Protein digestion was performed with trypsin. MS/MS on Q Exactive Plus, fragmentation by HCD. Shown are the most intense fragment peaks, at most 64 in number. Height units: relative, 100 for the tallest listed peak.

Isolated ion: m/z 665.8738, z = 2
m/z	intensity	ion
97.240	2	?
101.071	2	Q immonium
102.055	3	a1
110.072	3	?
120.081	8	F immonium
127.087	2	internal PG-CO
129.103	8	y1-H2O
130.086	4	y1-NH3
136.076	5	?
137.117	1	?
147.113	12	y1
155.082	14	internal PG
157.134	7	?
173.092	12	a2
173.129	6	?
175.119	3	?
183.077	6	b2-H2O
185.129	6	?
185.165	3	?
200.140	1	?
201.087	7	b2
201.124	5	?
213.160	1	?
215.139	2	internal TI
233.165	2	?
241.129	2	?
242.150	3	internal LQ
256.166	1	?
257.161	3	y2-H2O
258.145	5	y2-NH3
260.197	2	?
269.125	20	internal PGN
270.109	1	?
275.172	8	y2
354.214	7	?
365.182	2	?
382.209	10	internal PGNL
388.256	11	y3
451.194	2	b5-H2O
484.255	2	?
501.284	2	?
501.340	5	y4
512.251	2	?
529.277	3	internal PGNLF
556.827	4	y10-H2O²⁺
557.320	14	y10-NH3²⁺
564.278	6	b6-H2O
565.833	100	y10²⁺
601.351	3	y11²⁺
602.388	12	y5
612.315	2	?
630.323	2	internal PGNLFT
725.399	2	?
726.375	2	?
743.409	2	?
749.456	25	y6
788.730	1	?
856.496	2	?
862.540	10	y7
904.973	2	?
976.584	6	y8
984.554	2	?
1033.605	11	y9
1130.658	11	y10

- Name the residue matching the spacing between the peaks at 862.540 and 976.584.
  A residue mass of 114.043, that of asparagine (N), matches the observed gap of 114.044.

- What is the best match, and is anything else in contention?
  EAPGNLFTILQK, 99%

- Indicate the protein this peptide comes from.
  Calpain-A (CalpA, Q11002), residues 257 to 268.

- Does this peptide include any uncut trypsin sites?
  None were missed.

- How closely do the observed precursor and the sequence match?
  The expected m/z is 665.8719, making the error +2.9 ppm.